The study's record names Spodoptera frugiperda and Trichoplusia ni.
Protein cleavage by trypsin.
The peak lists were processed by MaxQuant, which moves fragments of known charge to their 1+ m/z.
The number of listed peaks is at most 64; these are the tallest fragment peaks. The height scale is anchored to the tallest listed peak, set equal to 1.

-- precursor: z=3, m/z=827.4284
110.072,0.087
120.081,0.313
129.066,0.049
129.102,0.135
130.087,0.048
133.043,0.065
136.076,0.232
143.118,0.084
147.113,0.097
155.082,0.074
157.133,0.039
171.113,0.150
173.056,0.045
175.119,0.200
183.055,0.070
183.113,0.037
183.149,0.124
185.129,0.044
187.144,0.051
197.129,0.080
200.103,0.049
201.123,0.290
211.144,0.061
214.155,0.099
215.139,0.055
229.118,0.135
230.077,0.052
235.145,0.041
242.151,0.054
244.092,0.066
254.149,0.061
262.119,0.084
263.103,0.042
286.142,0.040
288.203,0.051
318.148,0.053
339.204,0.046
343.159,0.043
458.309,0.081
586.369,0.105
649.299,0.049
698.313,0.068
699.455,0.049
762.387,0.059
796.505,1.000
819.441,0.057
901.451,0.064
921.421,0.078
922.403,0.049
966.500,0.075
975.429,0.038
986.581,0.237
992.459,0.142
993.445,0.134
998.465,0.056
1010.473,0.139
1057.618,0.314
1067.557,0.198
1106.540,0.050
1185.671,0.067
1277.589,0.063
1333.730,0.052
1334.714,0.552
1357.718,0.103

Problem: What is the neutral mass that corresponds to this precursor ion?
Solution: Neutral mass: 2479.263 Da; formula: (m/z − 1.00728) × 3.

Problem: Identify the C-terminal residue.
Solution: Residue: arginine (R).

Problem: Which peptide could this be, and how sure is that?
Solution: QIEGHTIC[Carbamidomethyl]ALGDGAAW[Trp->Kynurenin]PIQGLIR
Confidence: strong

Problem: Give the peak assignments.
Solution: [(175.12, "y(1)"), (288.20, "y(2)"), (458.31, "y(4)"), (586.37, "y(5)"), (699.46, "y(6)"), (796.51, "y(7)"), (986.58, "y(8)"), (1057.62, "y(9)"), (1185.67, "y(11)"), (1357.72, "y(13)"), (242.15, "b(2)"), (1010.47, "b(9)"), (649.30, "b(6)-NH3"), (762.39, "b(7)-NH3"), (921.42, "b(8)-H2O"), (922.40, "b(8)-NH3"), (992.46, "b(9)-H2O"), (993.45, "b(9)-NH3"), (1106.54, "b(10)-NH3"), (1277.59, "b(12)-H2O"), (214.16, "a(2)"), (129.07, "internal GA"), (143.12, "internal LG-CO"), (157.13, "internal AL-CO"), (171.11, "internal LG"), (173.06, "internal GD"), (183.15, "internal PI-CO"), (185.13, "internal AL"), (187.14, "internal TI-CO"), (197.13, "internal TI-H2O"), (200.10, "internal GAA"), (211.14, "internal PI"), (215.14, "internal TI"), (230.08, "internal GDG"), (244.09, "internal DGA"), (262.12, "internal AW[Trp->Kynurenin]"), (286.14, "internal LGD"), (339.20, "internal PIQ"), (343.16, "internal LGDG"), (110.07, "Imm-H"), (133.04, "Imm-C(cam)")]

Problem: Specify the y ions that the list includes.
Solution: y1, y2, y4, y5, y6, y7, y8, y9, y11 and y13.

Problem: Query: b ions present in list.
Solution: b2 and b9.